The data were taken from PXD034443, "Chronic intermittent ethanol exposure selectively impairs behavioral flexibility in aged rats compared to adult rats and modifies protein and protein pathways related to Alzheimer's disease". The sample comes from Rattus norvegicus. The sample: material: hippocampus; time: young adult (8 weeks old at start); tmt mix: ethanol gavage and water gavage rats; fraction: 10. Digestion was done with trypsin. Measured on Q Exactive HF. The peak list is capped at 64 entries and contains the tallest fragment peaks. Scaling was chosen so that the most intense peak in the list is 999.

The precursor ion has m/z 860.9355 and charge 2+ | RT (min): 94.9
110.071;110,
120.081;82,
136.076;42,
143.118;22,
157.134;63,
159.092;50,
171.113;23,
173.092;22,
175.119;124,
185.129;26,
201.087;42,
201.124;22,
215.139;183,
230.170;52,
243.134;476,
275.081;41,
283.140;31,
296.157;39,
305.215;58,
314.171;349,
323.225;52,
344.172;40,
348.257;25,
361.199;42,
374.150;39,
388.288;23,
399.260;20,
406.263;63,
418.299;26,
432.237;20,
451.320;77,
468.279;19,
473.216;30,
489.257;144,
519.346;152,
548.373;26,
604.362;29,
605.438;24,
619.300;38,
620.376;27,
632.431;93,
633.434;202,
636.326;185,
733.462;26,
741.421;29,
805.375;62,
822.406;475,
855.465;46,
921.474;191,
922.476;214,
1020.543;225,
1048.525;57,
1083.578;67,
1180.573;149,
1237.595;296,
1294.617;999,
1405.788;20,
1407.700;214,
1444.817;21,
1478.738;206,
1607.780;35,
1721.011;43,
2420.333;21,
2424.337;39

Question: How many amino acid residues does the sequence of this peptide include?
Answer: 15 residues.

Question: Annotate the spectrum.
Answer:
m/z 120.081: immonium F
m/z 143.118: int LG-CO
m/z 157.134: int AL-CO
m/z 159.092: immonium W
m/z 171.113: int LG
m/z 173.092: int EA-CO
m/z 175.119: y1
m/z 185.129: int AL
m/z 201.087: int EA
m/z 215.139: a2
m/z 243.134: b2
m/z 275.081: int GGC(+57.02)
m/z 296.157: b3-H2O
m/z 314.171: b3
m/z 344.172: y2-NH3
m/z 361.199: y2
m/z 374.150: int GGC(+57.02)V
m/z 432.237: y3
m/z 489.257: y4
m/z 619.300: y10++
m/z 636.326: y5
m/z 805.375: y6-NH3
m/z 822.406: y6
m/z 921.474: y7
m/z 922.476: y7 M+1
m/z 1020.543: y8
m/z 1180.573: y9
m/z 1237.595: y10
m/z 1294.617: y11
m/z 1407.700: y12
m/z 1478.738: y13
m/z 1607.780: y14

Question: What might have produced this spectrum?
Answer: IEALGGC(+57.02)VVWFGAWR (confidence 99%)